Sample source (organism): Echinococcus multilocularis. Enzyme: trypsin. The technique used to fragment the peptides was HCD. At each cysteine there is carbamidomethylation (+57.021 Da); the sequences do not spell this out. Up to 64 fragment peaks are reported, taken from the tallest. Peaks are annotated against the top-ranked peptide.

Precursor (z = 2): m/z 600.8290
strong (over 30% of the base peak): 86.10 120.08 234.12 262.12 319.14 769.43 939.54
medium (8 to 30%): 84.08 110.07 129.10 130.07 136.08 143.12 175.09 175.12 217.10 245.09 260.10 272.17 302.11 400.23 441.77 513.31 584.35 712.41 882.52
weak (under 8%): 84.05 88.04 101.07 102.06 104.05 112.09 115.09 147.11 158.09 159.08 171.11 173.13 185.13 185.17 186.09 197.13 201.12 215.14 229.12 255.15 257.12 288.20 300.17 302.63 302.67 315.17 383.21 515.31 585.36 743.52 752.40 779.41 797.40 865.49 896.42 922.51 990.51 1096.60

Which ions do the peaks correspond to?
175.12 is y1 +R, 272.17 is y2 +P, 400.23 is y3 +Q, 513.31 is y4 +I, 584.35 is y5 +A, 712.41 is y6 +Q, 769.43 is y7 +G, 882.52 is y8 +I, 939.54 is y9 +G, 262.12 is b2 +NF, 319.14 is b3 +G, 158.09 is y1-NH3, 255.15 is y2-NH3, 383.21 is y3-NH3, 752.40 is y7-NH3, 865.49 is y8-NH3, 922.51 is y9-NH3, 245.09 is b2-NH3, 302.11 is b3-NH3, 234.12 is a2, 143.12 is internal GI-CO, 171.11 is internal GI, 185.13 is internal AI, 186.09 is internal GQ, 257.12 is internal GQA, 84.05 is imm. Q-NH3, 86.10 is imm. L/I, 101.07 is imm. Q, 112.09 is imm. R-NH3, 120.08 is imm. F

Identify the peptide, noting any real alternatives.
NFGIGQAIQPR
Estimated probability: 99%

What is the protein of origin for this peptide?
60S ribosomal protein L7a (EmuJ_000887400, A0A068YD67), residues 69 to 79.

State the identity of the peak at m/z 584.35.
It is y5 at m/z 584.35: the last 5 residues (AIQPR), charge 1+.

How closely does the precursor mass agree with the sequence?
The calculated value is m/z 600.8278, and the resulting error is +1.9 ppm.

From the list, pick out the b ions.
b2 and b3.